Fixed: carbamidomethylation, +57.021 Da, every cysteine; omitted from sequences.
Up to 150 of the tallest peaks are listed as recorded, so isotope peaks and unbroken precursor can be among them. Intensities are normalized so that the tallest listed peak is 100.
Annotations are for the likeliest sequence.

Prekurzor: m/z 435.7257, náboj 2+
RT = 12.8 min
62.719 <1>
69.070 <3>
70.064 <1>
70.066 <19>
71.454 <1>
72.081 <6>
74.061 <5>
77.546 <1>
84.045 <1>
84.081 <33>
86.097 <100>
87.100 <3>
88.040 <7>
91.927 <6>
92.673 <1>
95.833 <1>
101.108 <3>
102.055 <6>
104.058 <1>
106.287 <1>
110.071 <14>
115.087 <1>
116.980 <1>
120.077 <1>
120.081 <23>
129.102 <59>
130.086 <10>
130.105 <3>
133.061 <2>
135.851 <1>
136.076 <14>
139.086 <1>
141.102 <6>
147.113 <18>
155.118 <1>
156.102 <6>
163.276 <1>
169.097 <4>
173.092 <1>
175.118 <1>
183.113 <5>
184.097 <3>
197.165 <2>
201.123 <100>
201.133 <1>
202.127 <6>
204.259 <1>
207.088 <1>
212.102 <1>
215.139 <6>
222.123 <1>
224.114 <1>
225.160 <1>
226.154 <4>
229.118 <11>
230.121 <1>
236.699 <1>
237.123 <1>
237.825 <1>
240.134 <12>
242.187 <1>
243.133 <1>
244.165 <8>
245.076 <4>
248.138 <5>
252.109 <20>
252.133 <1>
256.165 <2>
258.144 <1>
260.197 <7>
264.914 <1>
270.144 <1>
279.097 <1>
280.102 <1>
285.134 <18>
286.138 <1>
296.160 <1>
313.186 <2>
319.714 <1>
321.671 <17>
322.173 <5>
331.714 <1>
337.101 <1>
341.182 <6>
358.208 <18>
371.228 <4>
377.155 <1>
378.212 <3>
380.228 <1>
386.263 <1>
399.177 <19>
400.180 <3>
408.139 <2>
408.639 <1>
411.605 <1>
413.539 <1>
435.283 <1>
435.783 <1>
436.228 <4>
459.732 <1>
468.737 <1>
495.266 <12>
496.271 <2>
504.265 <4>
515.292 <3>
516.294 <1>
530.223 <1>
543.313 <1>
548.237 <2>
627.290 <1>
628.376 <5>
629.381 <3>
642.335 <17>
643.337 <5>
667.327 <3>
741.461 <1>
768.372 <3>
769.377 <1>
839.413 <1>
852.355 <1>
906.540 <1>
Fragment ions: 201.123: a2, 86.097: L/I immonium, 129.102: y1-H2O, 84.081: K-NH3 immonium, 120.081: F immonium, 252.109: internal-HN, 70.066: P immonium, 399.177: internal-FHN, 358.208: y3, 147.113: y1, 285.134: internal-FH, 321.671: y5++, 642.335: y5, 110.071: H immonium, 495.266: y4, 229.118: b2, 130.086: y1-NH3, 244.165: y2, 88.040: a1, 202.127: a2 13C, 341.182: y3-NH3, 248.138: y4++, 322.173: y5++ 13C, 643.337: y5 13C, 226.154: y2-H2O, 101.108: K immonium, 87.100: L/I immonium 13C, 130.105: y1-H2O 13C, 400.180: internal-FHN 13C, 378.212: y6++, 496.271: y4 13C, 286.138: internal-FH 13C, 212.102: internal-NP, 224.114: internal-HN-CO, 627.290: b5, 230.121: b2 13C
ID: DIFHNPK - 99%
Formula: C40H59N11O11 | Calculated monoisotopic mass: 869.4396 Da | Precursor mass error: -3.1 ppm | Share of listed intensity explained: 76% | Precursor neutral mass: 869.437 Da
Likely also present: LEKPATYDEIK, charge 3, m/z 436.23; its peaks: 243.133: b2, 260.197: y2, 371.228: b3, 504.265: y4, 667.327: y5, 768.372: y6, 839.413: y7

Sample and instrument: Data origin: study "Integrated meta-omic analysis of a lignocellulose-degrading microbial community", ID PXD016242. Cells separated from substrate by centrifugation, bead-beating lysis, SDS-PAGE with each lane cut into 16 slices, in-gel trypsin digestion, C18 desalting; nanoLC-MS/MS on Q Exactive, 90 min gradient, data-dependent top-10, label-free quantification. The sample: organism: SEM1b microbial consortium (Ruminiclostridium thermocellum, Coprothermobacter proteolyticus, Methanothermobacter thermautotrophicus and others); material: cells from culture; medium: spruce cellulose medium; time: 13 h. The protease here was trypsin. Tandem mass spectra were obtained on Q Exactive by means of HCD fragmentation.